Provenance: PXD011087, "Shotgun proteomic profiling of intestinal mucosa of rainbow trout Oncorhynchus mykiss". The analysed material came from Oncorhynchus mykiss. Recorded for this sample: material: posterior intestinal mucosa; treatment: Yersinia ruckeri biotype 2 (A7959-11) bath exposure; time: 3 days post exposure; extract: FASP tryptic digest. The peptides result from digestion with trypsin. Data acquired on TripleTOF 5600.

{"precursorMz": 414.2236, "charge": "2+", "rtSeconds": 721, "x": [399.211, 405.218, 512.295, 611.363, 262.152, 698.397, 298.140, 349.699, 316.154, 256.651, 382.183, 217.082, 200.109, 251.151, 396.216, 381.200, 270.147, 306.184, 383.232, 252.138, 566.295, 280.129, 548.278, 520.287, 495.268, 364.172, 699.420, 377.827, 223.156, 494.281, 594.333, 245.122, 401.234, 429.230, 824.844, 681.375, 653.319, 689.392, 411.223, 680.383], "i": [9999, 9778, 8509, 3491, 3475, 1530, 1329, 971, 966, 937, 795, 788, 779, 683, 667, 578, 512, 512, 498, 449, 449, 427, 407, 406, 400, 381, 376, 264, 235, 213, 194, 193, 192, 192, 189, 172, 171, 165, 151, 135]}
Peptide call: ESVIHSR
Estimated probability: 99%
Calculated mass: 826.4297 Da; Error: +3.5 ppm; Intensity explained: 90%; Cleavages seen: 6 of 6; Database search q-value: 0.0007; Precursor neutral mass: 826.433 Da
Peaks accounted for:
217.08 → b2
223.16 → int IH-CO
245.12 → y2-NH3
251.15 → int IH
256.65 → y4++
262.15 → y2
298.14 → b3-H2O
306.18 → y5++
316.15 → b3
349.70 → y6++
381.20 → y3-H2O
382.18 → y3-NH3
399.21 → y3
405.22 → precursor-H2O++
411.22 → b4-H2O
429.23 → b4
494.28 → y4-H2O
495.27 → y4-NH3
512.30 → y4
548.28 → b5-H2O
566.30 → b5
594.33 → y5-NH3
611.36 → y5
653.32 → b6
680.38 → y6-H2O
681.38 → y6-NH3
698.40 → y6